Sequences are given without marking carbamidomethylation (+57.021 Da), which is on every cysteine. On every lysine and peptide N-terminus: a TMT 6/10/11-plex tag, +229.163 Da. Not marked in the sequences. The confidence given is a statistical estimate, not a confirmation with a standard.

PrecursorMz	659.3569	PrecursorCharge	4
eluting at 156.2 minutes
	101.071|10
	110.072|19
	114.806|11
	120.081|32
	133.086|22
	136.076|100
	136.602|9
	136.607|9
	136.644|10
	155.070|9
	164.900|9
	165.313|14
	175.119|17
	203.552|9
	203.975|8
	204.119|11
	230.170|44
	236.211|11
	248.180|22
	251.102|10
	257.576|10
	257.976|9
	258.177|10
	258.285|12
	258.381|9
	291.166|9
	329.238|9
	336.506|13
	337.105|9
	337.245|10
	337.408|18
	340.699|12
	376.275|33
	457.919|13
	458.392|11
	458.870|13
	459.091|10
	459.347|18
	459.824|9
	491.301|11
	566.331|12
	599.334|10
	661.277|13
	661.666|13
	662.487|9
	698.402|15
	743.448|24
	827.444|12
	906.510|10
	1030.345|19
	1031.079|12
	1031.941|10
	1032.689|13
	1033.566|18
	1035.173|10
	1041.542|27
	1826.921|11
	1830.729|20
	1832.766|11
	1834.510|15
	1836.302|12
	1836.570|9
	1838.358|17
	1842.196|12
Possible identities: {"VSVLDYLSYAVYQQGDLDK": "highly likely"}
Formula: C115[13C]8H190N24[15N]2O37
Calculated monoisotopic mass: 2633.3994 Da
Backbone bonds with an ion: 5 of 18
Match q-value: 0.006
Protein's organism: Mus musculus
Peak assignments:
ion	m/z
immonium Q	101.071
immonium Y	136.076
cleaved tag	230.170
b(1)+	329.238
y(1)+	376.275
y(2)+	491.301
b(5)+	743.448
b(6)+	906.510

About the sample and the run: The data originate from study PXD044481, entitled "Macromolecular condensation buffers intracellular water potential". This one is from Mus musculus. The sample: material: primary lung fibroblasts; tmt channels: control, hypoosmotic, hyperosmotic, low temperature, high temperature (duplicates) mixed in one run. The digesting enzyme was trypsin. For these measurements the instrument was Q Exactive and fragmentation was done by HCD.